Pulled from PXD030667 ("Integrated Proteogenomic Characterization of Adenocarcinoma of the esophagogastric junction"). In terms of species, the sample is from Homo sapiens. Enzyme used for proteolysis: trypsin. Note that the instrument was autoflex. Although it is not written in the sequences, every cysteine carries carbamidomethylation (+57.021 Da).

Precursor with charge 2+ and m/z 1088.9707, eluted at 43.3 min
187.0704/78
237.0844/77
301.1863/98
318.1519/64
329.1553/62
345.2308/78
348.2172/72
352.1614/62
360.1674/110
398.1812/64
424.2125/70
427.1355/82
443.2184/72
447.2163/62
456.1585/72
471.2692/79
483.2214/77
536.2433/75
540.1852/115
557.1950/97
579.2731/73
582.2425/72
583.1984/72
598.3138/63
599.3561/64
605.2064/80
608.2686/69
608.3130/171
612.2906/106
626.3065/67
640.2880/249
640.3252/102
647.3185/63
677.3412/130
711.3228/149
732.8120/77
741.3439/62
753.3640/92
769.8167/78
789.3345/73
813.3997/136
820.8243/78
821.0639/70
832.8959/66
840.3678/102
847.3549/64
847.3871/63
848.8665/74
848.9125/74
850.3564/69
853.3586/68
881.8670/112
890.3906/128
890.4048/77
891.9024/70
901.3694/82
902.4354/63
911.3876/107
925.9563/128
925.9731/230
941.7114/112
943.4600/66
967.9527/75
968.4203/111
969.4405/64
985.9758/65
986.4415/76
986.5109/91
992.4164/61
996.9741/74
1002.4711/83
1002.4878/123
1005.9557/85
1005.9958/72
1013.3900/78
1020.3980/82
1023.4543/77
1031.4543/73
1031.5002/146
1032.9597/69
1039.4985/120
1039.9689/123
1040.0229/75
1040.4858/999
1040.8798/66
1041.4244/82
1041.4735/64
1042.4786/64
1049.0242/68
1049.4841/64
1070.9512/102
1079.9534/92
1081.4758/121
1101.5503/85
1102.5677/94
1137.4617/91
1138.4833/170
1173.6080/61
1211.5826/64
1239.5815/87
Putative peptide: DALDGPAAEAEPEHS(+79.97)FDGLR (confidence 0.99)
Molecular formula: C89H134N25O37P
Precursor neutral mass: 2175.927 Da
Residues the ladder does not order: L3-D4, P6-A7, A10-E11, P12-R20
Peak identities: b7+ 640.2880, b8+ 711.3228, y7-H3PO4+ 813.3997, p-H3PO4++ 1039.9689, y9-H3PO4+ 1039.4985, y16++ 881.8670, a7+ 612.2906, b9+ 840.3678, p-H2O++ 1079.9534, y9+ 1137.4617, y11-H3PO4+ 1239.5815, b2+ 187.0704, y17-H3PO4++ 890.4048, y19++ 1031.4543, y4-NH3+ 443.2184, y15++ 853.3586